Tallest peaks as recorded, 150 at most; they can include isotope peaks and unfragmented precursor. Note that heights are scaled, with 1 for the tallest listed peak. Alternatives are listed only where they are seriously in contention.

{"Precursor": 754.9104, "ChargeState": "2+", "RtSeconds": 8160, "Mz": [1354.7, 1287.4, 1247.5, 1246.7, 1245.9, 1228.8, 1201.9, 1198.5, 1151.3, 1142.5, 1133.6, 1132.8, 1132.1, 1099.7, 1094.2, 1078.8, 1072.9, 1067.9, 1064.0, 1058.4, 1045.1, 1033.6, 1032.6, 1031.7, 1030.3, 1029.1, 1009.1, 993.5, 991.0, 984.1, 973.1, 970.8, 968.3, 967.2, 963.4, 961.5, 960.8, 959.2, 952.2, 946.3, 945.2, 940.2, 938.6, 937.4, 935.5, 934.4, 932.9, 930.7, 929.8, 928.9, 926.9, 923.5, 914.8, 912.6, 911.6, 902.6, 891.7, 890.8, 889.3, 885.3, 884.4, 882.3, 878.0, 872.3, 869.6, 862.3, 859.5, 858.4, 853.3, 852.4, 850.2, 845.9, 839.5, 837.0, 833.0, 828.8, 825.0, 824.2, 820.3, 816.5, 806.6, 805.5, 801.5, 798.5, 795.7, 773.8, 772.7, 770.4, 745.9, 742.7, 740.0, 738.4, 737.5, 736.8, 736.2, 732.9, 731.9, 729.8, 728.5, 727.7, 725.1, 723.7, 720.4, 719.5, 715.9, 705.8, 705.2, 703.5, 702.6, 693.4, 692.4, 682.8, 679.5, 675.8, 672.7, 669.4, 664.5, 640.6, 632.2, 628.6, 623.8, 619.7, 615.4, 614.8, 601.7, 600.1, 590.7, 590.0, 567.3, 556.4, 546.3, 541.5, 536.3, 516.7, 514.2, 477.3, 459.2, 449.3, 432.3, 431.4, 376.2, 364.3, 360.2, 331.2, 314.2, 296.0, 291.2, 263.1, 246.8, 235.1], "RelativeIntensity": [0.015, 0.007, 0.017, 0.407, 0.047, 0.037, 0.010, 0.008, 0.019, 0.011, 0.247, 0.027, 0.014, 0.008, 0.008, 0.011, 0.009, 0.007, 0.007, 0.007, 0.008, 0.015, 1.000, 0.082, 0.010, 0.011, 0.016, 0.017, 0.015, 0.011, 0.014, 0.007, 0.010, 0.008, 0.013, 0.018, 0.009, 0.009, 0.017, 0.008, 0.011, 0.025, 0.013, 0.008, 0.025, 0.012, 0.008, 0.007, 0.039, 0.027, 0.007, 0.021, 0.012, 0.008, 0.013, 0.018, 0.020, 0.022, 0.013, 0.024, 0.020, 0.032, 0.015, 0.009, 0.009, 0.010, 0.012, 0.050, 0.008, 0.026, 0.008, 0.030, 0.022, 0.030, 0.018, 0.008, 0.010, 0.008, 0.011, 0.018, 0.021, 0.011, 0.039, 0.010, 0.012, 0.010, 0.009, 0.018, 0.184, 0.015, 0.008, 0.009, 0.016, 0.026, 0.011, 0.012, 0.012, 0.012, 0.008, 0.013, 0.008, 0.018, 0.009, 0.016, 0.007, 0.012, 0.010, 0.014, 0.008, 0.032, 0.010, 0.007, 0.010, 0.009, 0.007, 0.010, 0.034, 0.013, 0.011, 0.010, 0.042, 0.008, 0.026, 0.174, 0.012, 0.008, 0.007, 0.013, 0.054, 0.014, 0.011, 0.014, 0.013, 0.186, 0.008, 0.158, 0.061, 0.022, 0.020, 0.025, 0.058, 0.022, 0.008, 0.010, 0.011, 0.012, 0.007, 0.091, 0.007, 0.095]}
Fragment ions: y3 +YLK(+8) 431.4; y5 +FD 693.4; y6 +I 806.6; y8 +PE 1032.6; y8²⁺ 516.7; y9 +T 1133.6; y9²⁺ 567.3; y10 +L 1246.7; b2 +YV 263.1; b3 +L 376.2; b4 +T 477.3; y10-H2O 1228.8; y10-H2O²⁺ 614.8; y11-H2O²⁺ 664.5; a2 235.1; a4 449.3; precursor-H2O²⁺ 745.9; y8 isotope 1033.6; y10 isotope 1247.5
What it could be:
  YVLTPEIFDYLK(+8) 99%
Mods: a heavy SILAC label on K12
Explained intensity: 59%
Bond coverage: 6 of 11
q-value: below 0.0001
Source protein: UTP--glucose-1-phosphate uridylyltransferase (gtaB, Q99RD4)
Location: 207-218
Species: Staphylococcus aureus
Measured neutral mass: 1507.806 Da
Order taken from the database: Y1-V2, P5-E6, F8-D9, Y10-K12

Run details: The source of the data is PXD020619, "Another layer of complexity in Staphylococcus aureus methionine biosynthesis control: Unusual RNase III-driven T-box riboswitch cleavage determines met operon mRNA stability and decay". organism=Staphylococcus aureus subsp. aureus str. Newman. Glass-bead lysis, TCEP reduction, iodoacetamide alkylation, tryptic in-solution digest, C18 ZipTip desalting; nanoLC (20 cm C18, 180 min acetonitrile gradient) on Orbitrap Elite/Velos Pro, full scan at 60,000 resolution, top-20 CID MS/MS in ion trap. Protease: trypsin. Ion dissociation was performed by CID. Fragment m/z values are accurate only to about 0.5.